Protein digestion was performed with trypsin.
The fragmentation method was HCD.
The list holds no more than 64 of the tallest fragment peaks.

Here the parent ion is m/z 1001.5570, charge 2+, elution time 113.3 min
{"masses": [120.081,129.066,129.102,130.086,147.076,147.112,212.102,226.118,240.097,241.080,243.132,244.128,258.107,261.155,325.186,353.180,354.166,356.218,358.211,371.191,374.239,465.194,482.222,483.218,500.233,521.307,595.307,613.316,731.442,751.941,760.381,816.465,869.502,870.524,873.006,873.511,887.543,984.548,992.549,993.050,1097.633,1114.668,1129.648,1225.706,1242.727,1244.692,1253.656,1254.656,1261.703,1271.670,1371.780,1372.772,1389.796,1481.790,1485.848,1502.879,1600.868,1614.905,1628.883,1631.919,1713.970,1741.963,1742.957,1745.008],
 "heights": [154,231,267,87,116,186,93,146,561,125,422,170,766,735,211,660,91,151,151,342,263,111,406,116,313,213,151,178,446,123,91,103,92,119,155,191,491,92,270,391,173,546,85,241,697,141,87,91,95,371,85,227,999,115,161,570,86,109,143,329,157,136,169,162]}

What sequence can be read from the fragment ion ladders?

The precursor ion (m/z 1001.5570, charge 2+) has a neutral mass of 2001.099 Da.

y ladder from the C-terminus, baseline water + proton = 19.018:
y1 147.112: +128.094 = K
y2 261.155: +114.043 = N
y3 374.239: +113.084 = L/I
y4 521.307: +147.068 = F
y6 731.442: +210.135 = a gap that fits L/I + P (order open)
y7 887.543: +156.101 = R
y9 1114.668: +227.125 = a gap that fits A + R, or L/I + N, or Q + V (order open)
y10 1242.727: +128.059 = Q
y11 1389.796: +147.069 = F
y12 1502.879: +113.083 = L/I
y13 1631.919: +129.040 = E
y14 1745.008: +113.089 = L/I
Gap between the last y ion and the whole peptide (MH+): 257.10 = a gap that fits A + W, or C(+57.02) + P, or E + Q (order open)

b fragments, read from the N-terminus, starting with one proton (1.007):
b2 258.107: +257.100 = a gap that fits A + W, or C(+57.02) + P, or E + Q (order open)
b3 371.191: +113.084 = L/I
b4 500.233: +129.042 = E
b5 613.316: +113.083 = L/I
b6 760.381: +147.065 = F
b(n) 1271.670: +511.289 = a gap, not read here
b(n) 1628.883: +357.213 = a gap, not read here
b(n) 1741.963: +113.080 = L/I
From the last b ion up to MH+ less water: 242.13 = a gap that fits E + L/I, or K + N (order open)

What the steps support is {257.100}LELFQ{227.125}R{210.135}FLNK; they leave the rest open. L is written for L/I.

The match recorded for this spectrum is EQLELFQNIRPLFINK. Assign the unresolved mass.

EQ accounts for the 257.100 gap (calc. 257.101).
NI accounts for the 227.125 gap (calc. 227.127).
PL accounts for the 210.135 gap (calc. 210.137).
Peptide mass: 2001.105 Da (calculated).

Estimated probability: 99%
Fragment annotation: [(120.081, "immonium F"), (129.102, "y1-H2O"), (130.086, "y1-NH3"), (147.112, "y1"), (240.097, "b2-H2O"), (241.080, "b2-NH3"), (243.132, "LE internal"), (244.128, "y2-NH3"), (258.107, "b2"), (261.155, "y2"), (353.180, "b3-H2O"), (354.166, "b3-NH3"), (356.218, "LEL internal"), (358.211, "PLF internal"), (371.191, "b3"), (374.239, "y3"), (482.222, "b4-H2O"), (500.233, "b4"), (521.307, "y4"), (595.307, "b5-H2O"), (613.316, "b5"), (731.442, "y6"), (751.941, "y12^2"), (760.381, "b6"), (816.465, "y13^2"), (870.524, "y7-NH3"), (873.006, "y14^2"), (873.511, "y14^2 13C"), (887.543, "y7"), (992.549, "p-H2O^2"), (993.050, "p-NH3^2"), (1097.633, "y9-NH3"), (1114.668, "y9"), (1225.706, "y10-NH3"), (1242.727, "y10"), (1253.656, "b10-H2O"), (1254.656, "b10-H2O 13C"), (1271.670, "b10"), (1372.772, "y11-NH3"), (1389.796, "y11"), (1485.848, "y12-NH3"), (1502.879, "y12"), (1614.905, "y13-NH3"), (1628.883, "b13"), (1631.919, "y13"), (1713.970, "a14"), (1741.963, "b14"), (1742.957, "b14 13C"), (1745.008, "y14")]